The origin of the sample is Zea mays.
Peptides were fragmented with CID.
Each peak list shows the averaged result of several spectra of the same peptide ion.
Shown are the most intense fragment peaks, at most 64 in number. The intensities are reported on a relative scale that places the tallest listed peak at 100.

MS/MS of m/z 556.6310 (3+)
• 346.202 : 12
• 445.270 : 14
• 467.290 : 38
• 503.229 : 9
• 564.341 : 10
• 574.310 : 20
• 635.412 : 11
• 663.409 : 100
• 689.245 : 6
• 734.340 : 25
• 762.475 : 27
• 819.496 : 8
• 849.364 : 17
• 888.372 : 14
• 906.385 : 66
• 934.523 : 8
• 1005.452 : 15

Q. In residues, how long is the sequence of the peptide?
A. Residue count: 16.

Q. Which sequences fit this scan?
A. KPQLPVVGDC(+57.02)EVGAAK, 99%

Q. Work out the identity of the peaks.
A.
| m/z | ion |
|---|---|
| 346.202 | y(4) |
| 445.270 | y(5) |
| 574.310 | y(6) |
| 734.340 | y(7) |
| 849.364 | y(8) |
| 906.385 | y(9) |
| 1005.452 | y(10) |
| 503.229 | y(10)(2+) |
| 467.290 | b(4) |
| 564.341 | b(5) |
| 663.409 | b(6) |
| 762.475 | b(7) |
| 819.496 | b(8) |
| 934.523 | b(9) |
| 888.372 | y(9)-18 |
| 635.412 | a(6) |

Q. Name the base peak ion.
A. m/z 663.409 is labelled b(6), which refers to the first 6 residues (KPQLPV), charge 1+.

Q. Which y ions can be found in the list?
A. y4, y5, y6, y7, y8, y9 and y10.